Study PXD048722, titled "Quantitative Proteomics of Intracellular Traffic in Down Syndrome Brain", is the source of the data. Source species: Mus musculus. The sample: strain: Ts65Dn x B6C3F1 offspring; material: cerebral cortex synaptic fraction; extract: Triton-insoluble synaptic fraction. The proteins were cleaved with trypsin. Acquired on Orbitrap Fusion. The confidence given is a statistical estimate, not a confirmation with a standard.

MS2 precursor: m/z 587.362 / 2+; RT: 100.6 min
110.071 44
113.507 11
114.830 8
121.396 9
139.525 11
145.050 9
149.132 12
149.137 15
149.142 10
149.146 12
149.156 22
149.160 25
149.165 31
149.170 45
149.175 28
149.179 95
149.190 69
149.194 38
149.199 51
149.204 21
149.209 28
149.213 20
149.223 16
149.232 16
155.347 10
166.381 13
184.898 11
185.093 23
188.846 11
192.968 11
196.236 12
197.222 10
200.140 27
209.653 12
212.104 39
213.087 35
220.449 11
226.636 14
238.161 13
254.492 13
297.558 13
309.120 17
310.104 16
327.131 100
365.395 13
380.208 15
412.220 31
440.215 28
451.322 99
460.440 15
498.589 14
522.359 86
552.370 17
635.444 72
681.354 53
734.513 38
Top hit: DPNIVIAK(tmtpro)
Chance of being right: 99%
Mods: a TMTpro tag on K8
Formula: C47[13C]7H93N11[15N]2O15
Monoisotopic mass: 1172.7090 Da
Share of listed intensity explained: 35%
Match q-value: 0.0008
Ions assigned: 185.093: a2; 213.087: b2; 309.120: b3-H2O; 310.104: b3-NH3; 327.131: b3; 412.220: a4; 440.215: b4; 451.322: y1; 522.359: y2; 635.444: y3; 734.513: y4